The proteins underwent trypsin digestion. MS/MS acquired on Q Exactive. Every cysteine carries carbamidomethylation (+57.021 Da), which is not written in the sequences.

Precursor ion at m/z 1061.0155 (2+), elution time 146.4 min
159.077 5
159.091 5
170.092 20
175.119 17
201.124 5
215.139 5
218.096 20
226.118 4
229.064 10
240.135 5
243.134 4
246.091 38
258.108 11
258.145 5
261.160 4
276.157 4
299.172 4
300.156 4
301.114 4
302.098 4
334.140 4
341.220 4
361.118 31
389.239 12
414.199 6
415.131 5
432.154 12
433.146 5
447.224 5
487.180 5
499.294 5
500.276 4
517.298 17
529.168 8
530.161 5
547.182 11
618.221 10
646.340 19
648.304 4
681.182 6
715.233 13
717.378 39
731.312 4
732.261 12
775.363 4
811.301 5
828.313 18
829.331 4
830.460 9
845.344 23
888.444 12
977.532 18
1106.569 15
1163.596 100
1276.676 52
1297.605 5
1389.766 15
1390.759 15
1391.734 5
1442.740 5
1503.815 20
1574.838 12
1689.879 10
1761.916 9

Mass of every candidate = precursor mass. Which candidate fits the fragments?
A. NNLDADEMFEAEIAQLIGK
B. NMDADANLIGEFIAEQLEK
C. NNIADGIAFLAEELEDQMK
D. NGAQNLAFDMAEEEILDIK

Answer B: NMDADANLIGEFIAEQLEK. Looking at matched b and y ions, we get 0 for A, 21 for B, 0 for C and 0 for D.

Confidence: 99%
Ion assignments:
- 276.16: y2 +EK
- 389.24: y3 +L
- 517.30: y4 +Q
- 646.34: y5 +E
- 717.38: y6 +A
- 830.46: y7 +I
- 977.53: y8 +F
- 1106.57: y9 +E
- 1163.60: y10 +G
- 1276.68: y11 +I
- 1389.77: y12 +L
- 1503.82: y13 +N
- 1574.84: y14 +A
- 1689.88: y15 +D
- 246.09: b2 +NM
- 361.12: b3 +D
- 432.15: b4 +A
- 547.18: b5 +D
- 618.22: b6 +A
- 732.26: b7 +N
- 845.34: b8 +L
- 258.15: y2-H2O
- 499.29: y4-H2O
- 500.28: y4-NH3
- 229.06: b2-NH3
- 415.13: b4-NH3
- 529.17: b5-H2O
- 530.16: b5-NH3
- 715.23: b7-NH3
- 828.31: b8-NH3
- 218.10: a2
- 215.14: int LE-CO
- 243.13: int LE
- 258.11: int EQ
- 261.16: int FI
- 299.17: int ANL
- 300.16: int IGE
- 301.11: int DAN
- 302.10: int DAD
- 334.14: int GEF
- 341.22: int NLI
- 414.20: int DANL
- 447.22: int IGEF
- 1390.76: y12 isotope